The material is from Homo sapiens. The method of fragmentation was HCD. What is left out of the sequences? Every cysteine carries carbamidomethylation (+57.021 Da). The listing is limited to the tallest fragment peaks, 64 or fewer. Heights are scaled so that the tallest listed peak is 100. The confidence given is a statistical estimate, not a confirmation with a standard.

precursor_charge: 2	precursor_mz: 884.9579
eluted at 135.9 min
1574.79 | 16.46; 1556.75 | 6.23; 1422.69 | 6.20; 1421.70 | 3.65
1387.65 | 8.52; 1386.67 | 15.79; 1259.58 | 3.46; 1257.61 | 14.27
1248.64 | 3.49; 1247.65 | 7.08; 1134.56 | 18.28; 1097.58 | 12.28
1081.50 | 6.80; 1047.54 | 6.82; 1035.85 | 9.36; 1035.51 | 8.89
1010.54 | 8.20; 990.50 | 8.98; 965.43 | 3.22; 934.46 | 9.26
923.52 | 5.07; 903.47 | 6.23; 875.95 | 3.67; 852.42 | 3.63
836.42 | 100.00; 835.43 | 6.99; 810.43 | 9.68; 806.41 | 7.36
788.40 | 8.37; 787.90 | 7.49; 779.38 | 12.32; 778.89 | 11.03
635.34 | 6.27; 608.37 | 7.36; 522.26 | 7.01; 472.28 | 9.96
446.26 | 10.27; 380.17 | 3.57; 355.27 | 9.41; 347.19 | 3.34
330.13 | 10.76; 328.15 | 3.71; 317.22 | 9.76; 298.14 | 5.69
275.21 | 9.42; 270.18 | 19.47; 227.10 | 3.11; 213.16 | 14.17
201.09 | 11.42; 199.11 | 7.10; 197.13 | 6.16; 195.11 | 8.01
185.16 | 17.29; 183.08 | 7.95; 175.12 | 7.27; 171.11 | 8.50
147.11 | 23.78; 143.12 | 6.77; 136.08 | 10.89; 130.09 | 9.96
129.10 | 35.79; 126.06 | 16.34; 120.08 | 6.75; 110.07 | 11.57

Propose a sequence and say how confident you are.
PPPTELGSSGSALEEGIK - 90%

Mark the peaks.
129.10  y(1)-H2O
130.09  y(1)-NH3
147.11  y(1)
195.11  b(2)
317.22  y(3)
328.15  int(PTE)
446.26  y(4)
522.26  b(5)
635.34  b(6)
778.89  y(16)-H2O^2+
779.38  y(16)-NH3^2+
787.90  y(16)^2+
788.40  y(16)^2+ isotope
836.42  y(17)^2+
875.95  p-H2O^2+
903.47  y(9)
990.50  y(10)
1081.50  b(12)
1134.56  y(12)
1247.65  y(13)
1574.79  y(16)

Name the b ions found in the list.
b2, b5, b6 and b12.

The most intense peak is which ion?
Ion y(17)^2+ is the peak at m/z 836.42: the last 17 residues (PPTELGSSGSALEEGIK), charge 2+.

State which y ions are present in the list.
y1, y3, y4, y9, y10, y12, y13, y16 and y17.

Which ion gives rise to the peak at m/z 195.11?
m/z 195.11 = b(2); the first 2 residues (PP), charge 1+.